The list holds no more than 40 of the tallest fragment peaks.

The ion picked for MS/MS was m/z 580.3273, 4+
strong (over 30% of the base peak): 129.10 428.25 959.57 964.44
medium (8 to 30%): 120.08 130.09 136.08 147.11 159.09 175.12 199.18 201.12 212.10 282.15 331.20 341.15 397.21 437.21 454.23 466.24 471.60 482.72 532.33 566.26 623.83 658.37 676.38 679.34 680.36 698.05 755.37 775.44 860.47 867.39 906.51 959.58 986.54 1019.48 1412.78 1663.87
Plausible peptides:
#1 VKLEGHELPNELPAHLLPPSK, 90%
Modified residues: none
Theoretical neutral mass: 2317.2794 Da
Explained intensity: 57%
Bonds covered: 8 of 20
From protein: EH domain-containing protein 3 (EHD3, Q9NZN3)
Organism: Homo sapiens
Measured neutral mass: 2317.280 Da
Residues the ladder does not order: V1-E7, N10-E11, P13-L17, P19-S20
Annotated peaks:
y1: 147.11
y3: 331.20
y4: 428.25
y9: 959.57
y12^2+: 658.37
y13: 1412.78
y13^3+: 471.60
b7^2+: 397.21
b8: 906.51
b11^2+: 623.83
b12^2+: 680.36
y1-H2O: 129.10
y1-NH3: 130.09
b9-NH3: 986.54
internal-PNE: 341.15
internal-LEGH: 437.21
internal-ELPN: 454.23
internal-PAHLL: 532.33

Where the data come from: Species: Homo sapiens. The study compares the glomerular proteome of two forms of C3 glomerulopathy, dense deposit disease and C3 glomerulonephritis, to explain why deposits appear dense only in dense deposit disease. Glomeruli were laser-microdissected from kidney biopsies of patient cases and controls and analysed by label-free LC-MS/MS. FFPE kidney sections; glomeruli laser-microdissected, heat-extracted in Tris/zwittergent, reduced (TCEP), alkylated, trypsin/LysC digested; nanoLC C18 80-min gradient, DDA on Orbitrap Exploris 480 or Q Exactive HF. Sample conditions: material: laser-microdissected glomeruli (FFPE kidney biopsy). Peptides were generated by digestion with trypsin.